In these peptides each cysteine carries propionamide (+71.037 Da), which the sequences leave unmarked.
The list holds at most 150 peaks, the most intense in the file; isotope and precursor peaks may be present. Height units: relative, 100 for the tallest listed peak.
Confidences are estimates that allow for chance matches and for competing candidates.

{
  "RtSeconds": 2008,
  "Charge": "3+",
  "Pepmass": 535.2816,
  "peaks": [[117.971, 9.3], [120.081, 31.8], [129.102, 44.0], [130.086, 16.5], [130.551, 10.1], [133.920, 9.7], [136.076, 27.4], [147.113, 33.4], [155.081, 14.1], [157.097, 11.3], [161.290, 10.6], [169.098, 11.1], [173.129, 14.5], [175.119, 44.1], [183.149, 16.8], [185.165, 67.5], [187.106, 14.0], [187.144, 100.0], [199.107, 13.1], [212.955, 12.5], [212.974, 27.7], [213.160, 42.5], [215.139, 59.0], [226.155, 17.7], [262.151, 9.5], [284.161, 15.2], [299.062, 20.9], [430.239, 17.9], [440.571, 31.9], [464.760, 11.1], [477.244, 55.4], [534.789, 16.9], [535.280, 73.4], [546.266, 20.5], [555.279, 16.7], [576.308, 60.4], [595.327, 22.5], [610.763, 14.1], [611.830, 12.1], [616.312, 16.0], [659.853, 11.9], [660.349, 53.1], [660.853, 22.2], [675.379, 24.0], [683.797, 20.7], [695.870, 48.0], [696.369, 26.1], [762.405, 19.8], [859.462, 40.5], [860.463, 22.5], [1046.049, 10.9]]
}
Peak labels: y(1) = 175.12, a(2) = 187.14, b(2) = 215.14, y(2) = 262.15, b(3)-H2O = 284.16, y(8)++ = 430.24, y(4) = 477.24, precursor+++ = 535.28, y(5) = 576.31, y(12)++ = 616.31, y(6) = 675.38, y(7) = 762.41, y(8) = 859.46, y(8) M+1 = 860.46
Suggested sequence: TLSAPTSSPSVVSQSR (prob. 0.99)
Formula: C66H114N20O26
Calculated monoisotopic mass: 1602.8213 Da
Mass error: +1.0 ppm
Intensity explained: 41%
Source protein: NADH:ubiquinone oxidoreductase subunit V3 (NDUFV3, A0A3Q1N7L1)
Protein positions: 116-131
Observed mass: 1602.823 Da

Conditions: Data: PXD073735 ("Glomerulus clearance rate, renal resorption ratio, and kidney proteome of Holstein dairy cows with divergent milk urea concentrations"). Material from Bos taurus was analysed. Conditions of this sample: strain: German Holstein; material: kidney cortex and medulla; medium: total mixed ration, 15% crude protein. Protease for the digest: trypsin. Run on Q Exactive HF.